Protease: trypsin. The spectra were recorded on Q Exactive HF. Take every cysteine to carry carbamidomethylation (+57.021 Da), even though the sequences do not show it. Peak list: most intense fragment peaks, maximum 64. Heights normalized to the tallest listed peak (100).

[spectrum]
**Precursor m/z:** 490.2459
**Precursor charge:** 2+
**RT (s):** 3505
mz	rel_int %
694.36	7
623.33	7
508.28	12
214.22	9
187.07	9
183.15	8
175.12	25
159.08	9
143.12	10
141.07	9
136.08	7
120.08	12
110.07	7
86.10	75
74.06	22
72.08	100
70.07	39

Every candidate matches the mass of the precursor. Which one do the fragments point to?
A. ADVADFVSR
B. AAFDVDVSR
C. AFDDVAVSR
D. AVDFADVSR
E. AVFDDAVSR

A - ADVADFVSR. Totals of matched b and y ions: 5 for A, 1 for B, 1 for C, 2 for D and 1 for E.

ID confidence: 99%
Peak identities: {"175.12": "y1 +R", "508.28": "y4 +FVS", "623.33": "y5 +D", "694.36": "y6 +A", "187.07": "b2 +AD", "159.08": "a2", "72.08": "imm V", "120.08": "imm F"}